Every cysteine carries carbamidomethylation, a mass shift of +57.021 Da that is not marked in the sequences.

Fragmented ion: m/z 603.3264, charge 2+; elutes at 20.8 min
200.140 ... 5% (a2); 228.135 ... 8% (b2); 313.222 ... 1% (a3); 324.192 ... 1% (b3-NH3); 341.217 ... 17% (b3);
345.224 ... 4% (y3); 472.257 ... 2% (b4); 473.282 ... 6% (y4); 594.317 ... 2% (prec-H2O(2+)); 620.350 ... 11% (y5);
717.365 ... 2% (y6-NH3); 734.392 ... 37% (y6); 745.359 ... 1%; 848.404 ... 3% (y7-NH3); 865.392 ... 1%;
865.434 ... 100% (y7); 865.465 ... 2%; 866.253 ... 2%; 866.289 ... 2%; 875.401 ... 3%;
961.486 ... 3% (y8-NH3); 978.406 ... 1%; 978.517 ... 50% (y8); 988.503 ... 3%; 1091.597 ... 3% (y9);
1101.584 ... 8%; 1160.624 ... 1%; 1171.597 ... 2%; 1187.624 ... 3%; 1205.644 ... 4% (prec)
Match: NLIMNFQGLR, high, 99%
Modifications: none
Formula: C53H88N16O14S
Monoisotopic mass: 1204.6387 Da
Intensity explained: 89%
Cleavages seen: 7 of 9
Protein: Uncharacterized protein (Amuc_0362, B2UMZ5)
Species: Akkermansia muciniphila
Neutral mass: 1204.638 Da

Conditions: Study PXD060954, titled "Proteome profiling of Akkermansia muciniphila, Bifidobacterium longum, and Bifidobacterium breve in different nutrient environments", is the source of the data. Species: Akkermansia muciniphila ATCC BAA-835. Recorded for this sample: strain: ATCC BAA-835; treatment: monoculture; medium: BHI base medium; material: cell pellet; time: 24 h. The peptides result from digestion with trypsin. Tandem mass spectra were obtained on timsTOF Pro.